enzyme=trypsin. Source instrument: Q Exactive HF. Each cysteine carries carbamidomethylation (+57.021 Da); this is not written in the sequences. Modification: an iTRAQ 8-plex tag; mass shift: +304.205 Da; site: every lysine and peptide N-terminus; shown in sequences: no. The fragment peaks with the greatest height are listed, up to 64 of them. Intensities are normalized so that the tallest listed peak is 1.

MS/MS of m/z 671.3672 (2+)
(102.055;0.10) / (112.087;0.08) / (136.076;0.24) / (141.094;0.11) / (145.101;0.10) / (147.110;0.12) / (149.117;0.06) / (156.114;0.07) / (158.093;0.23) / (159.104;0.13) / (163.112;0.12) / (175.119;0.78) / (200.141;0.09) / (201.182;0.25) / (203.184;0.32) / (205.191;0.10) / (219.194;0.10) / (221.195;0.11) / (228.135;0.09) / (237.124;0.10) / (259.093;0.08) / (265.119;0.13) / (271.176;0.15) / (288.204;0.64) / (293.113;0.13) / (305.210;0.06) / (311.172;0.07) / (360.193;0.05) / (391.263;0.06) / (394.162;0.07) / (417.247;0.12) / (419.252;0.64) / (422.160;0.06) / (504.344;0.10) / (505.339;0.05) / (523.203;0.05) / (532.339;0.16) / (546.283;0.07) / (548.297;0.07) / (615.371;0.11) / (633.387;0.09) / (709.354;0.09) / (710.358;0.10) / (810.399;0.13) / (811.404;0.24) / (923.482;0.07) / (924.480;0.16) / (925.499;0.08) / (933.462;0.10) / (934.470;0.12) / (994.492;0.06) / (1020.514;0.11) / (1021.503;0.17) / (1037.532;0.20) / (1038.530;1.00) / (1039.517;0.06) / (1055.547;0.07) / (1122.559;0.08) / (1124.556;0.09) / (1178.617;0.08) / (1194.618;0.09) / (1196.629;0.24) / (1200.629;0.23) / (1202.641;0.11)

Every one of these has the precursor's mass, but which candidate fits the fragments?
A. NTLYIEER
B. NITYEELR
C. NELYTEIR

Option: B; peptide: NITYEELR. Tally of matched b and y ions: 6 for A, 11 for B and 7 for C.

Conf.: very high
Assignments: 102.055 [imm. E]; 112.087 [imm. R-NH3]; 136.076 [imm. Y]; 158.093 [y1-NH3]; 175.119 [y1]; 271.176 [y2-NH3]; 288.204 [y2]; 305.210 [intact tag]; 391.263 [a1]; 394.162 [internal TYE]; 417.247 [y3]; 419.252 [b1]; 504.344 [a2]; 523.203 [internal TYEE]; 532.339 [b2]; 546.283 [y4]; 615.371 [b3-H2O]; 633.387 [b3]; 709.354 [y5]; 810.399 [y6]; 923.482 [y7]; 925.499 [b5]